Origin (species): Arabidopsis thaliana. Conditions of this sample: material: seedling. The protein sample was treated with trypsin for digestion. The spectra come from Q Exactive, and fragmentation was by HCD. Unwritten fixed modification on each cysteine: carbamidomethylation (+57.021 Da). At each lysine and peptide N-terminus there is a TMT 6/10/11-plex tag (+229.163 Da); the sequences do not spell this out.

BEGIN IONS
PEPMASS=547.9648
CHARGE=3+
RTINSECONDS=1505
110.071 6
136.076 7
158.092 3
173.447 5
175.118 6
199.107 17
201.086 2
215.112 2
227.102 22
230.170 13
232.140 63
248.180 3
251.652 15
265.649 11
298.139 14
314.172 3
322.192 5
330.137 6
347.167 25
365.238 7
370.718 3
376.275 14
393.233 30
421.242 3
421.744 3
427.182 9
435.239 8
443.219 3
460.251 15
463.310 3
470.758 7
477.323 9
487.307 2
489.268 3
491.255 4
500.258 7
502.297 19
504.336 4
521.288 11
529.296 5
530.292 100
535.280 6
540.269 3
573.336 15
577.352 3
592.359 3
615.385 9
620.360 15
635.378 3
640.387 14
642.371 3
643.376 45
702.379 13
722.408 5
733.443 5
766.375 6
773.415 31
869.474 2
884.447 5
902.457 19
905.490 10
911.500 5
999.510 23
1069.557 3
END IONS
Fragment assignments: 175.118 -> y1, 232.140 -> y2, 347.167 -> y3, 460.251 -> y4, 573.336 -> y5, 702.379 -> y6, 773.415 -> y7, 902.457 -> y8, 999.510 -> y9, 500.258 -> y9^2, 393.233 -> b1, 530.292 -> b2, 265.649 -> b2^2, 643.376 -> b3, 322.192 -> b3^2, 370.718 -> b4^2, 869.474 -> b5, 435.239 -> b5^2, 470.758 -> b6^2, 1069.557 -> b7, 535.280 -> b7^2, 158.092 -> y1-NH3, 215.112 -> y2-NH3, 330.137 -> y3-NH3, 884.447 -> y8-H2O, 491.255 -> y9-H2O^2, 365.238 -> a1, 502.297 -> a2, 615.385 -> a3, 199.107 -> int(PE-CO), 201.086 -> int(EA), 227.102 -> int(PE), 298.139 -> int(PEA), 314.172 -> int(AEL), 427.182 -> int(PEAE), 540.269 -> int(PEAEL), 110.071 -> immonium H, 136.076 -> immonium Y, 230.170 -> tag ion
Proposed sequence: YHLPEAELLN(deam)GR
Match confidence: confident
Formula: C71[13C]4H117N18[15N]O22 | Share of listed intensity explained: 79% | Bond coverage: 11 of 11 | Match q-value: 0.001 | Precursor neutral mass: 1640.873 Da